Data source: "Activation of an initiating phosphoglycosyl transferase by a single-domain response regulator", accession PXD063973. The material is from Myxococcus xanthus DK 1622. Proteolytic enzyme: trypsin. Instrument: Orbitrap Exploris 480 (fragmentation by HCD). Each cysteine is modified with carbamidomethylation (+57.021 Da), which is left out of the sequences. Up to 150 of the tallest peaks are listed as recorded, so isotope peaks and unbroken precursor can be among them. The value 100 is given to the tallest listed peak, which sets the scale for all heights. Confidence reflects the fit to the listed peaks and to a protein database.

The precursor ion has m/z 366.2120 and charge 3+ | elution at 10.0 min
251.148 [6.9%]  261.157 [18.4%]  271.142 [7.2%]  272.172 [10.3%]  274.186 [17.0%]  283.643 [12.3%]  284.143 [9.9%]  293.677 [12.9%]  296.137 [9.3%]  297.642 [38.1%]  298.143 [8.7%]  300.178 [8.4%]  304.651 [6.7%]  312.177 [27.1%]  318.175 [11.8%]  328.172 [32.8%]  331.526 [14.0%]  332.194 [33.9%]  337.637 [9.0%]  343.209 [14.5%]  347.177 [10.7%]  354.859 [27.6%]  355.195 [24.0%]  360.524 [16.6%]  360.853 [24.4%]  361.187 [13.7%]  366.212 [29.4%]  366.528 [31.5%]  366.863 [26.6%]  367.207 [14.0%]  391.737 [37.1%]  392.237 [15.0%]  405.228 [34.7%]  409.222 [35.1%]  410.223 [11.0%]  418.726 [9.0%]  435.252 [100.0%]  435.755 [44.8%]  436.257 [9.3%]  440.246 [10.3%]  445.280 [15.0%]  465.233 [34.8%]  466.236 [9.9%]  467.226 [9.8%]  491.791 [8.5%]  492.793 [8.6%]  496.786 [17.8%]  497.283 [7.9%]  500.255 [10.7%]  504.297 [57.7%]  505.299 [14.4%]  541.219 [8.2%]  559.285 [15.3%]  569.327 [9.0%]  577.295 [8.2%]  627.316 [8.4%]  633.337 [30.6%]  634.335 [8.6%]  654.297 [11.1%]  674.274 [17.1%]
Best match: NISPVSRPAR
Confidence in the match: confident
Formula: C46H81N17O14; Monoisotopic mass: 1095.6149 Da; Mass error: -0.7 ppm; Explained intensity: 24%; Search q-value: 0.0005; Species: Myxococcus xanthus; Neutral mass: 1095.614 Da; Order taken from the database: P4-V5, S6-R7, P8-R10
Matched peaks: 293.677 [y5++], 343.209 [y3], 366.212 [parent+++], 391.737 [y7++], 392.237 [y7++ isotope], 435.252 [y8++], 435.755 [y8++ isotope], 436.257 [y8++ 2nd isotope], 491.791 [y9++], 569.327 [y5-NH3]
Probably co-isolated: RGNHEVMVR, 3+, precursor 366.53. Ions: 274.186 [y2], 328.172 [b3], 405.228 [y3], 465.233 [b4], 504.297 [y4], 633.337 [y5]